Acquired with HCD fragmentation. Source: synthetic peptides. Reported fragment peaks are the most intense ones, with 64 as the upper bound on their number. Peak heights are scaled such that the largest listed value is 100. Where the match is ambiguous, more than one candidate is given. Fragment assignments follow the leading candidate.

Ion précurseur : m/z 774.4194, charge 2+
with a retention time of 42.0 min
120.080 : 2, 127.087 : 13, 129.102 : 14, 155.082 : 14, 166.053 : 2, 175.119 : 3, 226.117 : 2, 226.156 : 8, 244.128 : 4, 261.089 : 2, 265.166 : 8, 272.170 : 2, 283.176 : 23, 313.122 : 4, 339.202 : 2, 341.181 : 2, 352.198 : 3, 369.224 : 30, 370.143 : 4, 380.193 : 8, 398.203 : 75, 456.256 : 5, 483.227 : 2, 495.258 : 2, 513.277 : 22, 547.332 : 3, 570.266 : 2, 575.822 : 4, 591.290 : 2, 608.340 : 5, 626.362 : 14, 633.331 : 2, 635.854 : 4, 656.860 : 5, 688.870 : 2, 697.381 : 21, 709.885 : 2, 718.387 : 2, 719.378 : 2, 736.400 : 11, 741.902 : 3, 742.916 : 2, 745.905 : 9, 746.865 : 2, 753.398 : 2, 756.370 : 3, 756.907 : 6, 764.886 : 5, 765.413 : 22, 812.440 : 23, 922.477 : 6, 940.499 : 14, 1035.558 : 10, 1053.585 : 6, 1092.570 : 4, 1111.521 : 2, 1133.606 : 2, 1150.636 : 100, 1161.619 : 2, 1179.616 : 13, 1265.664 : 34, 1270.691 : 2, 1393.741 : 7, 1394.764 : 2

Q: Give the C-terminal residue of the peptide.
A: That is arginine (R).

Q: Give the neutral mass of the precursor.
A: Take the m/z, subtract 1.00728, multiply what remains by 2, and you get 1546.824 Da.

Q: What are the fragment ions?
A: 175.12: y1 +R, 272.17: y2 +P, 369.22: y3 +P, 456.26: y4 +S, 513.28: y5 +G, 626.36: y6 +L, 812.44: y7 +W, 940.50: y8 +Q, 1053.59: y9 +L, 1150.64: y10 +P, 575.82: y10^2, 1265.66: y11 +D, 633.33: y11^2, 697.38: y12^2 +K, 745.91: y13^2 +P, 155.08: b2 +GP, 283.18: b3 +K, 398.20: b4 +D, 495.26: b5 +P, 608.34: b6 +L, 736.40: b7 +Q, 922.48: b8 +W, 1035.56: b9 +L, 1179.62: b11 +GS, 352.20: y3-NH3, 1133.61: y10-NH3, 688.87: y12-NH3^2, 265.17: b3-H2O, 380.19: b4-H2O, 718.39: b7-H2O, 719.38: b7-NH3, 127.09: a2, 765.41: parent-H2O^2, 226.16: int PK, 244.13: int KD, 339.20: int PLQ, 341.18: int PKD

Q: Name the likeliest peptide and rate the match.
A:
- GPKDPLQWLGSPPR: 99%